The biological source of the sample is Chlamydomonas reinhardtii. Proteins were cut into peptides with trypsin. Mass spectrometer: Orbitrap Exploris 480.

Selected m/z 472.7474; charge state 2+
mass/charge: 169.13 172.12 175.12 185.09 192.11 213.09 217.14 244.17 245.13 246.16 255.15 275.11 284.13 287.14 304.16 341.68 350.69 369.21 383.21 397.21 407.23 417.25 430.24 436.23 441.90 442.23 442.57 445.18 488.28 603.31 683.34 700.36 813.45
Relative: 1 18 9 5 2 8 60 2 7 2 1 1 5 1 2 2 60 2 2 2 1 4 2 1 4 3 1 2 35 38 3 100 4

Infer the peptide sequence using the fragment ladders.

Precursor record: m/z 472.7474 | charge 2+ | neutral mass 943.480 Da.

Here is the y series, read from the C-terminus and starting from water plus a proton (19.018):
y1 175.12: +156.10 = R
y2 304.16: +129.04 = E
y3 417.25: +113.09 = L/I
y4 488.28: +71.03 = A
y5 603.31: +115.03 = D
y6 700.36: +97.05 = P
y7 813.45: +113.09 = L/I
What remains between the final y ion and the whole peptide (MH+)? 131.04 = M

Record: peptide MLPDAIER, matched; mass 943.480 Da, calculated. The masses do not tell L from I, so that choice is not read from the ladders.

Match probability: 99%
Peak identities: 175.12 y1; 304.16 y2; 417.25 y3; 488.28 y4; 603.31 y5; 700.36 y6; 350.69 y6(2+); 813.45 y7; 407.23 y7(2+); 245.13 b2; 287.14 y2-NH3; 683.34 y6-NH3; 341.68 y6-H2O(2+); 217.14 a2; 185.09 internal-PD-CO; 213.09 internal-PD; 284.13 internal-PDA; 397.21 internal-LPDA